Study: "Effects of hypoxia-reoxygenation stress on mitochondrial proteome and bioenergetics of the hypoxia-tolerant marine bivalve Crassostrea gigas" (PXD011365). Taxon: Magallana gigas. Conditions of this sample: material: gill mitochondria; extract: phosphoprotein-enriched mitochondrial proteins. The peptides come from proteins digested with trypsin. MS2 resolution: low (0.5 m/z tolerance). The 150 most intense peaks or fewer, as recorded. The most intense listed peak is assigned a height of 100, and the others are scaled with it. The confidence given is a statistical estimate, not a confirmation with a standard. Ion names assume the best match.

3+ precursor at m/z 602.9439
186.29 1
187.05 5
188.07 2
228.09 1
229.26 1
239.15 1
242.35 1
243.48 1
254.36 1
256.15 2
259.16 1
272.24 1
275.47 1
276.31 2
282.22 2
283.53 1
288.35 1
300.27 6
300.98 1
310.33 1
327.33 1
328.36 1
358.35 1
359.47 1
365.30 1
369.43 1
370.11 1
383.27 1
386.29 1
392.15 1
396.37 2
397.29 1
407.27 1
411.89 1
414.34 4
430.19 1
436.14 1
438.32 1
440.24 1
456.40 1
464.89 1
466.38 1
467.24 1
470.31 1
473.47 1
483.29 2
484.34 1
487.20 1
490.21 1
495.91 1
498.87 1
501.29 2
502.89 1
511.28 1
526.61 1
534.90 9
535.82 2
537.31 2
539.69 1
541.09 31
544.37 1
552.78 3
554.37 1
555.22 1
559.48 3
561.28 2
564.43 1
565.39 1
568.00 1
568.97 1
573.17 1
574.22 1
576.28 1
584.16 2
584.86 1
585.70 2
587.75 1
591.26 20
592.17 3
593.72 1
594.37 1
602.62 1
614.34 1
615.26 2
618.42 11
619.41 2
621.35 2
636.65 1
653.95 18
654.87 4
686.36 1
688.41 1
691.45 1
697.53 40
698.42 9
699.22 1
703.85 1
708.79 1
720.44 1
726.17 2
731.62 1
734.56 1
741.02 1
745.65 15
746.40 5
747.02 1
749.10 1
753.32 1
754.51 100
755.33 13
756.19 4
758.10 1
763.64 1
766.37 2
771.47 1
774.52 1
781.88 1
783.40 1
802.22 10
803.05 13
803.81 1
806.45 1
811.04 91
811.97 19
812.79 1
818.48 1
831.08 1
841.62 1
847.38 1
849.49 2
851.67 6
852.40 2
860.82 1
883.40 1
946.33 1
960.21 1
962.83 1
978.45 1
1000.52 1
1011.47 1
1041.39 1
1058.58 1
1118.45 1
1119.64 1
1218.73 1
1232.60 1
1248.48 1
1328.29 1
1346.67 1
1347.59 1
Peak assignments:
mz,ion
618.42,y5
552.78,y9++
653.95,y11++
697.53,y12++
754.51,y13++
811.04,y14++
541.09,y14+++
187.05,b2
300.27,b3
414.34,b4
501.29,b5
766.37,b14++
745.65,y13-H2O++
802.22,y14-H2O++
282.22,b3-H2O
619.41,y5 13C
Candidates:
1. DALNSAMDEELARDEK 99%
PTMs: none | Share of listed intensity explained: 63% | Precursor neutral mass: 1805.810 Da | Residues whose order the peaks leave open: D1-A2, A6-M7, D8-L11, A12-D14, E15-K16